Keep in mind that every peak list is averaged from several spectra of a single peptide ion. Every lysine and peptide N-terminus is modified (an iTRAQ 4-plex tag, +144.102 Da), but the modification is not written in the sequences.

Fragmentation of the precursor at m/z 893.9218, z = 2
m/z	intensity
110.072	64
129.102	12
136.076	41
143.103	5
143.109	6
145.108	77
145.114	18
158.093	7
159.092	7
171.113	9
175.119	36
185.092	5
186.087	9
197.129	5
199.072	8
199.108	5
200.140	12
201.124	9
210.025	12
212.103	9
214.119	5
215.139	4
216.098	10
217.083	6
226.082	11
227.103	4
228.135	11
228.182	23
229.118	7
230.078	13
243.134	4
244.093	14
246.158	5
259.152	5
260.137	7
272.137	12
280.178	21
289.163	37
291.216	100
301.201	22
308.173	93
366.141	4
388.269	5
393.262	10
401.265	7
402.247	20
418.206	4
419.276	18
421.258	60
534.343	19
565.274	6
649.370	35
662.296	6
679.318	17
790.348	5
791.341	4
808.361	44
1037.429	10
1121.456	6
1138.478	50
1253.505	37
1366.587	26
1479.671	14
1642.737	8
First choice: YIIDTNDENFENR
Estimated confidence: 99%
Close rivals: none found
Modifications: only the fixed ones
Molecular formula: C74[13C]3H115N20[15N]O28
Theoretical neutral mass: 1785.8291 Da
Share of listed intensity explained: 64%
Bond coverage: 11 of 12
Assigned peaks: {"y1 +R": 175.119, "y2 +N": 289.163, "y3 +E": 418.206, "y4 +F": 565.274, "y5 +N": 679.318, "y6 +E": 808.361, "y8 +ND": 1037.429, "y9 +T": 1138.478, "y10 +D": 1253.505, "y11 +I": 1366.587, "y12 +I": 1479.671, "b1 +Y": 308.173, "b2 +I": 421.258, "b3 +I": 534.343, "b4 +D": 649.370, "y1-NH3": 158.093, "y2-NH3": 272.137, "y5-NH3": 662.296, "y6-H2O": 790.348, "y6-NH3": 791.341, "y9-NH3": 1121.456, "a1": 280.178, "a2": 393.262, "internal-DT-H2O": 199.072, "internal-ID-CO": 201.124, "internal-TN": 216.098, "internal-DT": 217.083, "internal-EN-H2O": 226.082, "internal-ID": 229.118, "internal-ND": 230.078, "internal-EN": 244.093, "imm. Y": 136.076, "tag ion": 145.108}

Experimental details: Taxonomy: Plasmodium falciparum. Peptides were fragmented with HCD.